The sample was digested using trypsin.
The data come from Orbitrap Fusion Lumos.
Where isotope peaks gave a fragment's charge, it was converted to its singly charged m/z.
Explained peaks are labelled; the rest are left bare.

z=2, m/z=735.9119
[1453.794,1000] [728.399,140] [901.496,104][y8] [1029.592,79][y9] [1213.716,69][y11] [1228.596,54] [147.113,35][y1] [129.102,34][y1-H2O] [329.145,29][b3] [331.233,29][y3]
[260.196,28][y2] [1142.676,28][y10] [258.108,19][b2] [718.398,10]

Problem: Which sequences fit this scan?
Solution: QEALKNDLVEALK [0.99]